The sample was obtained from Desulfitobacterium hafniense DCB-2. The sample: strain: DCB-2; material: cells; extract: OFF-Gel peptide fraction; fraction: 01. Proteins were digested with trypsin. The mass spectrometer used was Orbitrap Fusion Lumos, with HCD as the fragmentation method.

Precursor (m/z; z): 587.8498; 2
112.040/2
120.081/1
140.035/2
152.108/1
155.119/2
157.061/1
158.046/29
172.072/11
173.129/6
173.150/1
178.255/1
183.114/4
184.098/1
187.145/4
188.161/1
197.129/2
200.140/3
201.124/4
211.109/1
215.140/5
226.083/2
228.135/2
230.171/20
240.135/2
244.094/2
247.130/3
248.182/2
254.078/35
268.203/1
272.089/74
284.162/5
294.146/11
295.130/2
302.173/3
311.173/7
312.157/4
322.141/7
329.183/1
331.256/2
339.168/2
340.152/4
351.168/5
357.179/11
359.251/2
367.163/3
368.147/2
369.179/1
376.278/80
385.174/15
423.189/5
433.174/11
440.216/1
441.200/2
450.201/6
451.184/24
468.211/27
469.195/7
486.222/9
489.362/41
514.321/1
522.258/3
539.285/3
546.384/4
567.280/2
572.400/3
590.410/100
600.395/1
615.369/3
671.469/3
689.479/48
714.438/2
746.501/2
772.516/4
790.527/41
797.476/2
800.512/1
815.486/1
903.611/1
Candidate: (ac)-VNETVTIK(tmt)
Match probability: 0.99
Runners-up: n/a
Modified residues: acetylation on the N-terminus and a TMT 6/10/11-plex tag on K8 | Formula: C49[13C]4H92N11[15N]O17 | Error: +3.6 ppm | Intensity explained: 61% | Cleavages seen: 5 of 7 | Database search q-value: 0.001
Identified fragments: 173.129 internal-TV-CO; 183.114 internal-TV-H2O; 187.145 internal-TI-CO; 197.129 internal-TI-H2O; 201.124 internal-TV; 215.140 internal-TI; 226.083 internal-NE-H2O; 228.135 a2; 230.171 whole tag; 244.094 internal-NE; 284.162 internal-TVT-H2O; 302.173 internal-TVT; 357.179 a3; 359.251 y1-NH3; 367.163 b3-H2O; 368.147 b3-NH3; 376.278 y1; 385.174 b3; 468.211 b4-H2O; 469.195 b4-NH3; 486.222 b4; 489.362 y2; 567.280 b5-H2O; 572.400 y3-H2O; 590.410 y3; 671.469 y4-H2O; 689.479 y4; 772.516 y5-H2O; 790.527 y5